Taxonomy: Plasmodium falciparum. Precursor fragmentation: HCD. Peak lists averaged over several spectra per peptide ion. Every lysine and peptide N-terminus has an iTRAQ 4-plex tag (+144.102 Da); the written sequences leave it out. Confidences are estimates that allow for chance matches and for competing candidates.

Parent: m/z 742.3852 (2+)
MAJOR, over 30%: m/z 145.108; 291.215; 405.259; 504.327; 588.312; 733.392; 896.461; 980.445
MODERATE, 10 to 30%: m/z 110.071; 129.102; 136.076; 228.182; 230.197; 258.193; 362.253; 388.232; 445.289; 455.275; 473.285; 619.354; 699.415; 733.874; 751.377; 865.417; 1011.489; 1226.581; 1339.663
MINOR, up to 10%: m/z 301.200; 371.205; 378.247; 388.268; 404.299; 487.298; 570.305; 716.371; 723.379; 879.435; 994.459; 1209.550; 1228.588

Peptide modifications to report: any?
No.

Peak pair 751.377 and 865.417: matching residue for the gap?
gap=114.040; residue=asparagine (N); residue mass=114.043

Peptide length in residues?
10 residues.

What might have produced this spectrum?
LSQDYNDVNK - high

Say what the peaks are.
imm. Y 136.08
cleaved tag 145.11
a1+ 230.20
b1+ 258.19
y1+ 291.22
y2-NH3+ 388.23
y2+ 405.26
a3+ 445.29
b3-H2O+ 455.28
b3+ 473.29
y3-NH3+ 487.30
y3+ 504.33
b4-H2O+ 570.31
b4+ 588.31
y4+ 619.35
y5-NH3+ 716.37
a5+ 723.38
y5+ 733.39
precursor-NH3++ 733.87
b5+ 751.38
b6+ 865.42
y6-NH3+ 879.44
y6+ 896.46
b7+ 980.45
y7-NH3+ 994.46
y7+ 1011.49
y9-NH3+ 1209.55
y9+ 1226.58

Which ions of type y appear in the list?
y1, y2, y3, y4, y5, y6, y7 and y9.

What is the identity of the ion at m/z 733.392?
m/z 733.392 is identified as y5+, representing the last 5 residues (NDVNK), charge 1+.